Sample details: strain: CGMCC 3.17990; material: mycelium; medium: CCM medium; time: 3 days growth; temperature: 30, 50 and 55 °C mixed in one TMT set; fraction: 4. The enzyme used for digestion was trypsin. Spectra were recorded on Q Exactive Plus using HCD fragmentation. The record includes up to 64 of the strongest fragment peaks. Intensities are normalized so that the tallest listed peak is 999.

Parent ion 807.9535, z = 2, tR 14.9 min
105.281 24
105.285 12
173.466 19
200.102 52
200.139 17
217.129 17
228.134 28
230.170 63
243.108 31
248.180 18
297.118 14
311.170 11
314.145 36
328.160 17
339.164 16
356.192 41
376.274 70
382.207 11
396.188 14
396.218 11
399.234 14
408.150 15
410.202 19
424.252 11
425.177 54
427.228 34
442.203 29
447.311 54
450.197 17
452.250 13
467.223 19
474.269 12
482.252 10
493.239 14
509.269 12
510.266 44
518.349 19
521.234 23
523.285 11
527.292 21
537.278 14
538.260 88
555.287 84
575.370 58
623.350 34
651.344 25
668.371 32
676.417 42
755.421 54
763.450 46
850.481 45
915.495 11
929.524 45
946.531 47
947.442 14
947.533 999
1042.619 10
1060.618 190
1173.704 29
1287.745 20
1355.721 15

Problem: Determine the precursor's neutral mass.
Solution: 1613.892 Da, the result of (m/z minus 1.00728) times 2.

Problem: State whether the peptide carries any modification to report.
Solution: Yep: a TMT 6/10/11-plex tag on K15.

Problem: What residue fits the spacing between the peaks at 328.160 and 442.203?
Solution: The gap comes to 114.043. The residue that fits is asparagine (N), residue mass 114.043.

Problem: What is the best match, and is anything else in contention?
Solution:
1. GAAQNIIPSSTGAAK[TMT6plex], very strong, 99%

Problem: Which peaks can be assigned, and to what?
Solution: 200.10 = b3, 200.14 = NI-CO internal, 228.13 = NI internal, 230.17 = whole tag, 243.11 = QN internal, 314.15 = AQN internal, 328.16 = b4, 356.19 = QNI internal, 376.27 = y1, 425.18 = b5-NH3, 427.23 = AQNI internal, 442.20 = b5, 447.31 = y2, 474.27 = y8 2+, 518.35 = y3, 527.29 = a6, 537.28 = b6-H2O, 538.26 = b6-NH3, 555.29 = b6, 575.37 = y4, 651.34 = b7-NH3, 668.37 = b7, 676.42 = y5, 763.45 = y6, 850.48 = y7, 929.52 = y8-H2O, 947.53 = y8, 1060.62 = y9, 1173.70 = y10, 1287.75 = y11